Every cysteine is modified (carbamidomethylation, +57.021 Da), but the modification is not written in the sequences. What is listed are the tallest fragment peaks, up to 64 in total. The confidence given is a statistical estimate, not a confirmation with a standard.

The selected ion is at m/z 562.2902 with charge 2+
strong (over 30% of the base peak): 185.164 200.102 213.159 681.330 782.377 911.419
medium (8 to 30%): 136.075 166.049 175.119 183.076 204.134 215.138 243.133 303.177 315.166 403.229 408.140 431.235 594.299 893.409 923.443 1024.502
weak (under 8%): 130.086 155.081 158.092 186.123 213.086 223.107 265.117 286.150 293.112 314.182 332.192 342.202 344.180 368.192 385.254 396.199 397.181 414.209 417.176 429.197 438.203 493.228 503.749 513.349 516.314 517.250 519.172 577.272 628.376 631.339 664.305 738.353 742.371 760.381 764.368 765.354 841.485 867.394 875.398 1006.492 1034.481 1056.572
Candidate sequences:
1. VLETSYQQR | very strong
Modified residues: none
Formula: C48H78N14O17
Monoisotopic mass: 1122.5669 Da
Precursor error: -1.0 ppm
Backbone bonds with an ion: 8 of 8
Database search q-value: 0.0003
Order not fixed by the main ion series: none
Explained peaks: 911.419 -> y7; 185.164 -> a2; 782.377 -> y6; 213.159 -> b2; 681.330 -> y5; 893.409 -> y7-H2O; 1024.502 -> y8; 136.075 -> imm Y; 175.119 -> y1; 594.299 -> y4; 431.235 -> y3; 243.133 -> int(LE); 215.138 -> int(LE-CO); 303.177 -> y2; 286.150 -> y2-NH3; 414.209 -> y3-NH3; 158.092 -> y1-NH3; 342.202 -> b3; 765.354 -> y6-NH3; 344.180 -> int(LET); 577.272 -> y4-NH3; 764.368 -> y6-H2O; 503.749 -> y8-H2O^2; 664.305 -> y5-NH3; 1006.492 -> y8-H2O

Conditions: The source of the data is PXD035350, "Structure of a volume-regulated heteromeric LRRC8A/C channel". Species in the dataset: Homo sapiens and Mus musculus. The proteins were cleaved with trypsin. Data acquired on Orbitrap Exploris 480.